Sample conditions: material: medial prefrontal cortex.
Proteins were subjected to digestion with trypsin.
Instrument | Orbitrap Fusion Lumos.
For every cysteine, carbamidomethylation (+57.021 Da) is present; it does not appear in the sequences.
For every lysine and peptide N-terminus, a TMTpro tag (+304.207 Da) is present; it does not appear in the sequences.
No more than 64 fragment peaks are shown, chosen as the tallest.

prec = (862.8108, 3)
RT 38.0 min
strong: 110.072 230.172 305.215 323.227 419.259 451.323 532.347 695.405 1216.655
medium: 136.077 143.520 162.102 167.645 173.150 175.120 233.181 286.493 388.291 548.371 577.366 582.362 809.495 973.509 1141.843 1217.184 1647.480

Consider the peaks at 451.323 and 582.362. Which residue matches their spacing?
The spacing of 131.039 matches methionine (M), whose residue mass is 131.040.

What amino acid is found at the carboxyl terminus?
Lysine, i.e. K.

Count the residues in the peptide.
13 amino acid residues.

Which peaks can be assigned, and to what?
immonium Y (136.077), cleaved tag (305.215), b1 (419.259), y1 (451.323), b2 (532.347), y2 (582.362), b3 (695.405), y4 (809.495), b5 (973.509)

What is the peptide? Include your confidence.
#1 NLYYDEDQKLNMK, 99%

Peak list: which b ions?
b1, b2, b3 and b5.

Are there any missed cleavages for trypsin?
1 missed: after K9.

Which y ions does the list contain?
y1, y2 and y4.